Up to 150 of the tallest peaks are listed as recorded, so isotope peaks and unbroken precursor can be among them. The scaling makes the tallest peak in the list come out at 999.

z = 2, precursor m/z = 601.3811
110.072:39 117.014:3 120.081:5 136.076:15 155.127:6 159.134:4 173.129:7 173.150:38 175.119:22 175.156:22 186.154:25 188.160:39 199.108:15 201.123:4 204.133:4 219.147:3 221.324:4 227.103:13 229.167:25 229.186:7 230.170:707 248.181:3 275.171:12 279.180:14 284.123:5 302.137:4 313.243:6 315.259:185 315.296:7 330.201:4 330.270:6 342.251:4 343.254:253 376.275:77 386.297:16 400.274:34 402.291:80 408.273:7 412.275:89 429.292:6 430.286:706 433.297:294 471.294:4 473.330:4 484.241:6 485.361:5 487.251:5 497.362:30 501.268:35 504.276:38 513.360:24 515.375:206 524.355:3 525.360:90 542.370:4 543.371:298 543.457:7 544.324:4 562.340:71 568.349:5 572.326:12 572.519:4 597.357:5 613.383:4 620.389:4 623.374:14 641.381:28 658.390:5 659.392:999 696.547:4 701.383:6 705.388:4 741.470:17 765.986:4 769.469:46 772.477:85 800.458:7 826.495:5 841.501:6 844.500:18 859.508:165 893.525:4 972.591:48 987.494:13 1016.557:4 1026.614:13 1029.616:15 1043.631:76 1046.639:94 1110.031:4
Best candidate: [TMT6plex]-LSIPEGK[TMT6plex] (prob. 0.99)
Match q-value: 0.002; Source protein: Tyrosine-protein kinase SYK (SYK, P43405); Residues: 226-232; Protein's organism: Homo sapiens; Measured neutral mass: 1200.748 Da; Stretches of unproven order: none
Peak assignments: 376.275 is y_1 | 433.297 is y_2 | 562.340 is y_3 | 659.392 is y_4 | 330.201 is y_4++ | 772.477 is y_5 | 859.508 is y_6 | 343.254 is b_1 | 430.286 is b_2 | 543.371 is b_3 | 769.469 is b_5 | 544.324 is y_3-H2O | 641.381 is y_4-H2O | 841.501 is y_6-H2O | 412.275 is b_2-H2O | 525.360 is b_3-H2O | 315.259 is a_1 | 402.291 is a_2 | 515.375 is a_3 | 741.470 is a_5 | 173.129 is internal SI-CO | 199.108 is internal PE-CO | 201.123 is internal SI | 227.103 is internal PE | 284.123 is internal PEG | 230.170 is whole tag

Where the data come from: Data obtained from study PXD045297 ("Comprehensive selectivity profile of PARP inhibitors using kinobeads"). The origin of the sample is Homo sapiens. The sample: material: lysate mix of HEK293, K-562, HepG2 cells and placenta; method: kinobeads pull-down, TMT labelled. The protein sample was treated with trypsin for digestion.